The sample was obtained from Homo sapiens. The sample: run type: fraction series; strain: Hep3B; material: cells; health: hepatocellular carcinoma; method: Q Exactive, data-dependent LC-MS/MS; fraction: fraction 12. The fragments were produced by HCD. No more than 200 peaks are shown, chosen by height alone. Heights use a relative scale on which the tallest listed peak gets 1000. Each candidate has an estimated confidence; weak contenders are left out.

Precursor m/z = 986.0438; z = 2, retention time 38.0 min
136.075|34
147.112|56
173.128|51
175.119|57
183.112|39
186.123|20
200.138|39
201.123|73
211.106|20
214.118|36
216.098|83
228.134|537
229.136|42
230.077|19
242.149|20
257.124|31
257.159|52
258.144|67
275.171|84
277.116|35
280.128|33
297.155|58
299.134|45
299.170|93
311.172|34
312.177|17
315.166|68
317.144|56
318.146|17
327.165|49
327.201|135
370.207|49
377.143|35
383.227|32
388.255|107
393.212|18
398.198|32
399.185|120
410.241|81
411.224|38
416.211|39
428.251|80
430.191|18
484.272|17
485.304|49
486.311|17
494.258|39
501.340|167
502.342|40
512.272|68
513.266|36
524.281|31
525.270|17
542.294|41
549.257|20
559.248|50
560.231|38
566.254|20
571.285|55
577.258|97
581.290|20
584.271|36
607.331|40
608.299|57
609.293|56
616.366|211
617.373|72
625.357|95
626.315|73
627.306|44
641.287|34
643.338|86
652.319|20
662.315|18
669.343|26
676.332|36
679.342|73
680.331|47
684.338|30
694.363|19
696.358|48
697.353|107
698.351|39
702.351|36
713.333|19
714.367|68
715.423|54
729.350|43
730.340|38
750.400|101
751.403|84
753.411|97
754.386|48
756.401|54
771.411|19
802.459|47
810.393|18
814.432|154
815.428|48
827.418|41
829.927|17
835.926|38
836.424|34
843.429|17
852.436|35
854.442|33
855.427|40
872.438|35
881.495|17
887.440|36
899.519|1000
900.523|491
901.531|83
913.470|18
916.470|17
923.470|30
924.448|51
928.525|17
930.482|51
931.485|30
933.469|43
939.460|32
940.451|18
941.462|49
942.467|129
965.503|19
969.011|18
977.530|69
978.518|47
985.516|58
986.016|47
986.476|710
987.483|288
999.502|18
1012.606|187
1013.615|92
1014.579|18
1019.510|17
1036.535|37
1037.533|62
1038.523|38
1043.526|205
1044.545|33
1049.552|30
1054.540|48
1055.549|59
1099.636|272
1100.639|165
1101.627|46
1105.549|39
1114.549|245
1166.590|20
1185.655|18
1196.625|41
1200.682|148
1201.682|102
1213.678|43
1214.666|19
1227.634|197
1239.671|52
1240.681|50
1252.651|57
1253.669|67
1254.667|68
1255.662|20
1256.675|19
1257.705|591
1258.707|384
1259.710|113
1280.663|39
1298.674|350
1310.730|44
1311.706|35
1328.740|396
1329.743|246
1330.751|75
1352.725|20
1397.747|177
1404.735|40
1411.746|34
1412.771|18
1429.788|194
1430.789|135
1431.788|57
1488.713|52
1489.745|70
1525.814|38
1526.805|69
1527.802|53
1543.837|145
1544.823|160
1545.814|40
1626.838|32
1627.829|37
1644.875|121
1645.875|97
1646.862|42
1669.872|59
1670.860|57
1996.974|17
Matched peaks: 147.11 [y1], 173.13 [internal VT-CO], 183.11 [internal VT-H2O], 186.12 [internal NV-CO], 200.14 [a2], 201.12 [internal VT], 211.11 [b2-NH3], 214.12 [internal NV], 216.10 [internal TN], 228.13 [b2], 229.14 [b2 13C], 242.15 [internal LQ], 257.16 [y2-H2O], 258.14 [y2-NH3], 275.17 [y2], 297.16 [internal NVT-H2O], 299.13 [internal TNT-H2O], 315.17 [internal NVT], 317.14 [internal TNT], 318.15 [internal TNT 13C], 327.20 [b3], 388.26 [y3], 399.19 [internal PSVD], 410.24 [b4-H2O], 411.22 [b4-NH3], 416.21 [internal VTNT], 428.25 [b4], 501.34 [y4], 502.34 [y4 13C], 512.27 [internal PSVDL], 524.28 [b5-H2O], 525.27 [b5-NH3], 542.29 [b5], 616.37 [y5], 617.37 [y5 13C], 625.36 [internal PSVDLL], 626.32 [b6-NH3], 643.34 [b6], 696.36 [b7-H2O], 697.35 [b7-NH3], 698.35 [b7-NH3 13C], 802.46 [y7], 814.43 [y16-NH3++], 854.44 [b9-H2O], 855.43 [b9-NH3], 872.44 [b9], 899.52 [y8], 900.52 [y8 13C], 901.53 [y8 13C2], 941.46 [b10-H2O], 977.53 [precursor-NH3++], 1012.61 [y9], 1013.62 [y9 13C], 1054.54 [b11-H2O], 1055.55 [b11-NH3], 1099.64 [y10], 1100.64 [y10 13C], 1200.68 [y11], 1201.68 [y11 13C], 1257.71 [y12], 1258.71 [y12 13C], 1259.71 [y12 13C2], 1310.73 [y13-H2O], 1311.71 [y13-NH3], 1328.74 [y13], 1329.74 [y13 13C], 1330.75 [y13 13C2], 1412.77 [y14-NH3], 1429.79 [y14], 1430.79 [y14 13C], 1431.79 [y14 13C2], 1525.81 [y15-H2O], 1526.81 [y15-NH3], 1527.80 [y15-NH3 13C], 1543.84 [y15], 1644.88 [y16], 1645.88 [y16 13C]
Candidates:
1. LNVTNTAGTSLPSVDLLQK | 99%
Calculated monoisotopic mass: 1970.0684 Da
Error: +2.3 ppm
Bonds covered: 16 of 18
Protein: mRNA-decapping enzyme 1A (DCP1A, Q9NPI6)
Residues: 379-397